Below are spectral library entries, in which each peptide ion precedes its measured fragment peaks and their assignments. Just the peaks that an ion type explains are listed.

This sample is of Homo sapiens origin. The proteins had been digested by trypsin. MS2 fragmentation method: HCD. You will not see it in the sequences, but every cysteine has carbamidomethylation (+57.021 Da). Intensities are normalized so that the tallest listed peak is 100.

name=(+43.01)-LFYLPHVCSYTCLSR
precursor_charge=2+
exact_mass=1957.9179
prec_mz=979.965
            ProductMz    relative abundance                   ion
=================================================================
              136.076                     8                imm(Y)
              157.098                     8                    b1
              235.119                    15           internal-PH
              304.165                    59                    b2
              311.139                     6           internal-FY
              334.188                     4          internal-PHV
              424.224                     4          internal-FYL
              439.234                     3                    a3
              467.230                    32                    b3
              641.789                    10               y10(2+)
              690.315                    34               y11(2+)
              799.379                     3                    y6
              886.414                     3                    y7
             1046.442                    27                    y8
             1145.512                    22                    y9
             1362.597                     3               y11-NH3
             1379.622                   100                   y11
             1492.707                    11                   y12
END
Probability: 0.99

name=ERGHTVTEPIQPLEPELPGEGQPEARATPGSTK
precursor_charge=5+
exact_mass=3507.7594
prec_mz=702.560
            ProductMz    relative abundance                   ion
=================================================================
              284.124                     5          internal-PGE
              339.203                    14          internal-PIQ
              340.186                    44          internal-EPI
              416.883                     3               b11(3+)
              417.217                     4       b11(3+) isotope
              446.717                     3            b8-H2O(2+)
              455.723                     8                b8(2+)
              489.267                    13                    y5
              495.242                     4            b9-H2O(2+)
              504.249                    20                b9(2+)
              528.266                    24               y16(3+)
              560.792                    15               b10(2+)
              565.960                     5               y17(3+)
              566.284                     8        internal-PLEPE
              581.283                     3                    b5
              615.815                     5           b11-H2O(2+)
              616.314                     5   b11-H2O(2+) isotope
              624.820                    44               b11(2+)
              641.324                    11               y19(3+)
              650.334                     7               y13(2+)
              678.382                     3       internal-PIQPLE
              679.372                     4       internal-PLEPEL
              680.350                    10                    b6
              714.852                     3               y14(2+)
              715.358                     4       y14(2+) isotope
              729.894                     6               b13(2+)
              743.368                    12               y15(2+)
              781.397                     4                    b7
              782.892                     6           y16-H2O(2+)
              785.411                     5           b14-H2O(2+)
              791.896                   100               y16(2+)
              794.410                    18               b14(2+)
              848.436                    10               y17(2+)
              848.939                    12       y17(2+) isotope
              892.426                     3                b8-H2O
              898.450                     4           b16-H2O(2+)
              907.464                    10               b16(2+)
              910.440                    35                    b8
              961.486                    35               y19(2+)
             1092.581                     3                   a10
             1114.586                    22                   y11
             1120.578                    13                   b10
             1248.634                    37                   b11
             1299.670                     4                   y13
             1582.782                     9                   y16
             1587.801                     4                   b14
END
Probability: 0.99

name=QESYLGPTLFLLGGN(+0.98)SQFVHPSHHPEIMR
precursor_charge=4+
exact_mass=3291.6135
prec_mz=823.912
            ProductMz    relative abundance                   ion
=================================================================
              120.081                    56                imm(F)
              136.076                    21                imm(Y)
              143.118                    19        internal-LG-CO
              171.113                    17           internal-LG
              175.119                     9                    y1
              228.134                    84          internal-LGG
              230.113                     6                    a2
              233.165                     8        internal-LF-CO
              261.159                     8           internal-LF
              341.218                    22         internal-LLGG
              491.177                     7                b4-NH3
              620.804                     7               y10(2+)
              621.289                     9                    b5
              644.298                     7               y17(3+)
              645.339                    20                    y5
              782.398                     9                    y6
              851.417                    31               y14(2+)
              858.397                    13                b8-H2O
              876.410                     9                    b8
              908.933                    13               y15(2+)
              937.442                    25               y16(2+)
              957.447                     7           y17-NH3(2+)
              965.953                   100               y17(2+)
              971.491                    41                b9-H2O
              989.493                    22                    b9
             1022.497                    42               y18(2+)
             1079.036                    13               y19(2+)
             1103.543                    32                    y9
             1118.555                    11               b10-H2O
             1136.561                    19                   b10
             1152.572                     7               y20(2+)
             1240.604                    12                   y10
             1249.649                     7                   b11
END
Probability: 0.95

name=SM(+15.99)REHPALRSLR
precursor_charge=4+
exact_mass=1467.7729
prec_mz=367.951
            ProductMz    relative abundance                   ion
=================================================================
              110.072                    10                imm(H)
              141.102                     5        internal-PA-CO
              158.092                     1                y1-NH3
              169.097                     3           internal-PA
              175.119                    12                    y1
              271.508                    49                y7(3+)
              288.204                     2                    y2
              322.713                    12                y5(2+)
              329.141                     2                b5(2+)
              349.720                     2            y6-NH3(2+)
              351.951                    27   precursor-CH4SO(4+)
              352.200                    23 precursor-CH4SO(4+) isotope
              358.232                    43                y6(2+)
              375.235                     7                    y3
              398.247                    19            y7-NH3(2+)
              406.758                   100                y7(2+)
              412.243                     3               y10(3+)
              456.221                     3              b4-CH4SO
              475.283                     6                y8(2+)
              514.312                     2                y4-NH3
              593.276                    14              b5-CH4SO
              627.393                     3                y5-NH3
              657.277                     3                    b5
              698.432                     8                y6-NH3
END
Probability: 0.99

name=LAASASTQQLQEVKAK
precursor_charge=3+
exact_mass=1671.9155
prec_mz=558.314
            ProductMz    relative abundance                   ion
=================================================================
              101.071                    14                imm(Q)
              102.055                    23                imm(E)
              129.103                    88                y1-H2O
              130.087                    15                y1-NH3
              147.113                    23                    y1
              157.134                   100                    a2
              185.129                    88                    b2
              200.140                    37                y2-H2O
              201.123                    12                y2-NH3
              212.103                    21      internal-AAS-H2O
              218.150                    22                    y2
              230.114                    13          internal-AAS
              346.245                    18                    y3
              574.357                    12                    y5
              586.836                    11               y10(2+)
              630.353                    18               y11(2+)
              665.872                    21               y12(2+)
              702.414                    16                    y6
              709.388                    31               y13(2+)
              744.905                    58               y14(2+)
              780.423                    29               y15(2+)
              815.498                    14                    y7
              943.555                    11                    y8
END
Probability: 0.99